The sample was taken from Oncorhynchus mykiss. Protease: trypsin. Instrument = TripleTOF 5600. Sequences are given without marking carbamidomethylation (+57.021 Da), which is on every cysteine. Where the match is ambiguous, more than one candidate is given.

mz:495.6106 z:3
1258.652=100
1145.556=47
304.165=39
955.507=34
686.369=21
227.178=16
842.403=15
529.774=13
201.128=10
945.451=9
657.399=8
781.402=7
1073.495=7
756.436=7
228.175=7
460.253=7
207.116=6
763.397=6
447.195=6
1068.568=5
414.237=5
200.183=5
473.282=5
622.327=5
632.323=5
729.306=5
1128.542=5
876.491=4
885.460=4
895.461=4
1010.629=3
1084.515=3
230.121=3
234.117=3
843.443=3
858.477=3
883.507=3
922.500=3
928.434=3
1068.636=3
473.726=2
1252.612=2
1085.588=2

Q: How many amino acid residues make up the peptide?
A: 13 residues.

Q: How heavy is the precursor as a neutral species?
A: The expression (m/z − 1.00728) × 3 evaluates to 1483.810 Da.

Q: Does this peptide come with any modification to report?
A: No modification to report.

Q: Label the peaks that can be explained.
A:
- y(11), 1258.652
- y(10), 1145.556
- y(2), 304.165
- y(12)++, 686.369
- b(2), 227.178
- y(9)++, 529.774
- y(8), 945.451
- y(10)-NH3, 1128.542
- y(8)-NH3, 928.434

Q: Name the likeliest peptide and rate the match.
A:
- LLISLAQGNRDER, probability 0.99

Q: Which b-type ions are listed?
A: b2.

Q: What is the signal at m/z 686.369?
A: The signal at m/z 686.369 corresponds to y(12)++, namely the last 12 residues (LISLAQGNRDER), charge 2+.

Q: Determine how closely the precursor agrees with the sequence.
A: Calculation gives m/z 495.6108, hence an error of -0.5 ppm.